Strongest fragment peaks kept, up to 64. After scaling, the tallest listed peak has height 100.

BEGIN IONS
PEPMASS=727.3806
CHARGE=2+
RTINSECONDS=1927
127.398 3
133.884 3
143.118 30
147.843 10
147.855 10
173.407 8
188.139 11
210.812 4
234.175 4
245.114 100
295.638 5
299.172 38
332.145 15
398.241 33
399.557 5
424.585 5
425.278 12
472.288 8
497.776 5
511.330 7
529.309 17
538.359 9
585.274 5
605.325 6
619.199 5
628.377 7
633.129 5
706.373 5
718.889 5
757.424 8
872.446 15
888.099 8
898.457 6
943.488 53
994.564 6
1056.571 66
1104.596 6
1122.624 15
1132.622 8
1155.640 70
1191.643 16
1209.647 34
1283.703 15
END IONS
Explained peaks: y2 +PE 245.11; y3 +S 332.15; b4 425.28; b5 +I 538.36; b10 994.56; b11 +Q 1122.62; b12 +S 1209.65; b11-H2O 1104.60; b12-H2O 1191.64
Sequences that fit:
1. TPLIISGPSQQSPE	90%
Matched intensity: 30%
Bond coverage: 5 of 13
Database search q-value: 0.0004
Source protein: Protein translocase subunit SecA (secA, A0A0D8FVV7)
Residues: 220-233
Taxon: Ferrimicrobium acidiphilum
Neutral mass: 1452.747 Da
Termini: one end was not made by the enzyme

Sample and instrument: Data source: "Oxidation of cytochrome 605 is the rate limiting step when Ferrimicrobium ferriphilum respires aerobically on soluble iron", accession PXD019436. The sample was obtained from Ferrimicrobium acidiphilum DSM 19497. The sample: strain: DSM 19497; material: cells. Digested with trypsin. Fragmentation by HCD; spectra measured on Orbitrap Fusion.